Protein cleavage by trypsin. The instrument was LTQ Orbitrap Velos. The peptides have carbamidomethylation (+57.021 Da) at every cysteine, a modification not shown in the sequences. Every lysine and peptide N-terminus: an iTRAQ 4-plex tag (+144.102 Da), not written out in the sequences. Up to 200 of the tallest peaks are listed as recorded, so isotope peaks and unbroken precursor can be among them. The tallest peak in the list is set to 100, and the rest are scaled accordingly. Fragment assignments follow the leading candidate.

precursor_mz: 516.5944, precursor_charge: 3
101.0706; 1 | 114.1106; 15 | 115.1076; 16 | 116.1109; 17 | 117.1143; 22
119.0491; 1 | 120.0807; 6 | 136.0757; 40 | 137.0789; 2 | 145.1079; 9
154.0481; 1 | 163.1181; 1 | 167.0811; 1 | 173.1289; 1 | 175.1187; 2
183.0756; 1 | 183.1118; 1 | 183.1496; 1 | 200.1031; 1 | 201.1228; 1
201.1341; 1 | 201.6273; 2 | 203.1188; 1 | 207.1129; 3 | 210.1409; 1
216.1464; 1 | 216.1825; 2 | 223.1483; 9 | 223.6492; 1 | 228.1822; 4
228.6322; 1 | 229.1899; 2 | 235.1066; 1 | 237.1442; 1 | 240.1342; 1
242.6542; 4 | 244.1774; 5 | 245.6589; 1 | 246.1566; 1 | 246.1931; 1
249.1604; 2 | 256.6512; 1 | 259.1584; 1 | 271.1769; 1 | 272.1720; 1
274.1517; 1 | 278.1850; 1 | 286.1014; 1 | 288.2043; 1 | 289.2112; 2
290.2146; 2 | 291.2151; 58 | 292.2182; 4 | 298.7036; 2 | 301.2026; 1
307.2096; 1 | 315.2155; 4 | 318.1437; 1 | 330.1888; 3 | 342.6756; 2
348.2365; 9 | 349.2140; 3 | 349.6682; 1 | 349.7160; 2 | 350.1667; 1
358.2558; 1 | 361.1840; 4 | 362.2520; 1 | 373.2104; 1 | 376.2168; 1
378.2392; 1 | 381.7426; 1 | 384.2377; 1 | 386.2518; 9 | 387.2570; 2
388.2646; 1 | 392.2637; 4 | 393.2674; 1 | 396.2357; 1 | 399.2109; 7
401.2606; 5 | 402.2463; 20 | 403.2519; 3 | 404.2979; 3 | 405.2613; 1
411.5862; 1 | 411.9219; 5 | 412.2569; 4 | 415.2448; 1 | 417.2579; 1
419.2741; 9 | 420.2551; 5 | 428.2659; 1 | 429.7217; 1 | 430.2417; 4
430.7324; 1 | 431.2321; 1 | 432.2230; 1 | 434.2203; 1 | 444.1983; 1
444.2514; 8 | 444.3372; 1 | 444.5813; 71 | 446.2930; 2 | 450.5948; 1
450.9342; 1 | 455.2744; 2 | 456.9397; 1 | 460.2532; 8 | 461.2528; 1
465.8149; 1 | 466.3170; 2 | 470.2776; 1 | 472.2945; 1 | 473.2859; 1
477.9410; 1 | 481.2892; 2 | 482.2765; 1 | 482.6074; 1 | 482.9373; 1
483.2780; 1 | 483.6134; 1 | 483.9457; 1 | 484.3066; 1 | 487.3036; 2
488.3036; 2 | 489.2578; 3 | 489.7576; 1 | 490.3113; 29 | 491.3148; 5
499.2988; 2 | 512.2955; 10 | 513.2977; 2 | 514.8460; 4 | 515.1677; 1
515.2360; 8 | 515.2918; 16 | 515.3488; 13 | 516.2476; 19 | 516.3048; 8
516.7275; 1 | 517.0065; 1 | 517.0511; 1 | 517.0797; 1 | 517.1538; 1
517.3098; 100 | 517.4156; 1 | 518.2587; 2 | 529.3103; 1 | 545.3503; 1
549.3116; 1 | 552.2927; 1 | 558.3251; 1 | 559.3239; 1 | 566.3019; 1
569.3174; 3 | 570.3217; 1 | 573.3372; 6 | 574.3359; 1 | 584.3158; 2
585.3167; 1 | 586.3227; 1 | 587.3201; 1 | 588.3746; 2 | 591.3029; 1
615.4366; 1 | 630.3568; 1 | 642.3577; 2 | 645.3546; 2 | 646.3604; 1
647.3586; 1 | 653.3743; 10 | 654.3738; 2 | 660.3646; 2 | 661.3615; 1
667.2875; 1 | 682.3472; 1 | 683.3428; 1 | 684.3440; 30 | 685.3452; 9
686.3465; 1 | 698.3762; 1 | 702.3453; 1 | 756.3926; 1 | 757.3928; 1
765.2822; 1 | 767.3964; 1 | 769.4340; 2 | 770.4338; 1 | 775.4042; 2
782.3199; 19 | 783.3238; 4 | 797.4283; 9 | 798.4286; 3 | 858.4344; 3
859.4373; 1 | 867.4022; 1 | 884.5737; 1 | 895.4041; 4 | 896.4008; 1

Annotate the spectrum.
  291.2151 y1
  419.2741 y2
  210.1409 y2++
  490.3113 y3
  245.6589 y3++
  653.3743 y4
  216.1464 b1
  330.1888 b2
  667.2875 b5
  782.3199 b6
  895.4041 b7
  401.2606 y2-H2O
  402.2463 y2-NH3
  201.6273 y2-NH3++
  473.2859 y3-NH3
  237.1442 y3-NH3++
  399.2109 b3-H3PO4
  512.2955 b4-H3PO4
  569.3174 b5-H3PO4
  684.3440 b6-H3PO4
  797.4283 b7-H3PO4
  200.1031 int. AQ
  207.1129 int. YA-CO
  235.1066 int. YA
  101.0706 Q immonium
  136.0757 Y immonium
  145.1079 whole tag
  114.1106 reporter
  115.1076 reporter
  116.1109 reporter
  117.1143 reporter
  137.0789 Y immonium 13C
  292.2182 y1 13C
  403.2519 y2-NH3 13C
  491.3148 y3 13C
  513.2977 b4-H3PO4 13C
  570.3217 b5-H3PO4 13C
  654.3738 y4 13C
  685.3452 b6-H3PO4 13C
  686.3465 b6-H3PO4 13C2
  783.3238 b6 13C
  798.4286 b7-H3PO4 13C
  896.4008 b7 13C

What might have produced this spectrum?
ANS(ph)LGDLYAQK
Confidence: 99%

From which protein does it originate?
Rho guanine nucleotide exchange factor TIAM1 (TIAM1, Q13009), residues 229 to 239.

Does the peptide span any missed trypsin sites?
The peptide contains none.

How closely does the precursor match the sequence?
Error in ppm: -1.4 (calculated m/z 516.5951).